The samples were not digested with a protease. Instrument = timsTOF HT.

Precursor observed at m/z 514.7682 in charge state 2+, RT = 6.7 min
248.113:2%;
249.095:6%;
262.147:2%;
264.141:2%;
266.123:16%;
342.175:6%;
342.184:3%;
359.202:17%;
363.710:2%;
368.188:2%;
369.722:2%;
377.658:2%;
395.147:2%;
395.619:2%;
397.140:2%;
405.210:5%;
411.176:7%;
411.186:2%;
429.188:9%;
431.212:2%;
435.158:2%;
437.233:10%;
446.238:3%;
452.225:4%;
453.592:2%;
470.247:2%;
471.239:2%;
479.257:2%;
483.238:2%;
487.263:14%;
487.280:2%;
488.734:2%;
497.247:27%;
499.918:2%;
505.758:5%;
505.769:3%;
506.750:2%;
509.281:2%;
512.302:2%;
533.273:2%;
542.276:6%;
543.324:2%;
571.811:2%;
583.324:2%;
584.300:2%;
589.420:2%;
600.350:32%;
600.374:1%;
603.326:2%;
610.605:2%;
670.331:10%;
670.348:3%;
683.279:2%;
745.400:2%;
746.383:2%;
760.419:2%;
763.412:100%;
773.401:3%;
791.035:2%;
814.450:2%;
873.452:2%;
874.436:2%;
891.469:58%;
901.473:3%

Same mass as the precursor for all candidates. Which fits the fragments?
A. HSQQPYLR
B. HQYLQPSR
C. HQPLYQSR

B
b and y ions matched in the spectrum: 2 for A, 10 for B and 5 for C.

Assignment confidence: very high, 99%
Assigned peaks:
248.113	b2-H2O+
249.095	b2-NH3+
266.123	b2+
342.175	y3-NH3+
359.202	y3+
411.176	b3-H2O+
429.188	b3+
437.233	y7-H2O++
446.238	y7++
487.263	y4+
505.758	prec-H2O++
533.273	int. QYLQ
542.276	b4+
583.324	y5-NH3+
600.350	y5+
670.331	b5+
745.400	y6-H2O+
746.383	y6-NH3+
763.412	y6+
873.452	y7-H2O+
874.436	y7-NH3+
891.469	y7+